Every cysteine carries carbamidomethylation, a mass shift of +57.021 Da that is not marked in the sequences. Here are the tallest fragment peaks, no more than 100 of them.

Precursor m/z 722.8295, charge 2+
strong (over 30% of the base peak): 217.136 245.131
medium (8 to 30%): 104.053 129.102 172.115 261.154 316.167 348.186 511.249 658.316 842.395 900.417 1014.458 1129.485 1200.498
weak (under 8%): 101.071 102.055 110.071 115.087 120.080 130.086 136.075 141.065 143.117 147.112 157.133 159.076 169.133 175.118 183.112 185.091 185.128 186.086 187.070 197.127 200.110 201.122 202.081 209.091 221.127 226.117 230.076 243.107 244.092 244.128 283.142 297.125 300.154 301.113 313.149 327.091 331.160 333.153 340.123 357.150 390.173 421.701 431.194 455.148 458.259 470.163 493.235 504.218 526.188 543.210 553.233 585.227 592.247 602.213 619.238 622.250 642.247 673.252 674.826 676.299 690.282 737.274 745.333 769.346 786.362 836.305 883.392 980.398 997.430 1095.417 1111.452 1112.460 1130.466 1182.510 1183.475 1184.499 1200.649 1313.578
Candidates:
1. MLADNGGQFYSNK [0.99]
Modified residues: none; Chemical formula: C62H93N17O21S; Monoisotopic mass: 1443.6453 Da; Precursor mass error: -0.6 ppm; Residues whose order the peaks leave open: M1-L2, G6-Q8
Fragment matches: 147.112 is y1+, 261.154 is y2+, 348.186 is y3+, 511.249 is y4+, 658.316 is y5+, 900.417 is y8+, 1014.458 is y9+, 1129.485 is y10+, 245.131 is b2+, 316.167 is b3+, 431.194 is b4+, 1184.499 is b11+, 129.102 is y1-H2O+, 130.086 is y1-NH3+, 244.128 is y2-NH3+, 331.160 is y3-NH3+, 493.235 is y4-H2O+, 769.346 is y6-NH3+, 883.392 is y8-NH3+, 997.430 is y9-NH3+, 1112.460 is y10-NH3+, 1182.510 is y11-H2O+, 592.247 is y11-NH3++, 585.227 is b6-NH3+, 642.247 is b7-NH3+, 217.136 is a2+, 157.133 is internal-LA-CO, 159.076 is internal-AD-CO, 185.128 is internal-LA, 186.086 is internal-GQ, 187.070 is internal-AD, 202.081 is internal-SN, 230.076 is internal-DN, 243.107 is internal-GGQ, 300.154 is internal-LAD, 301.113 is internal-ADN, 333.153 is internal-GQF, 357.150 is internal-NGGQ, 390.173 is internal-GGQF, 101.071 is Imm-Q, 104.053 is Imm-M, 120.080 is Imm-F, 136.075 is Imm-Y

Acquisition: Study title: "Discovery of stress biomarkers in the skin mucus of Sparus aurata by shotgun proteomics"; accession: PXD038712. Sample species: Sparus aurata. The sample: material: skin mucus; treatment: hypoxia. Protein cleavage by trypsin. Run on Q Exactive.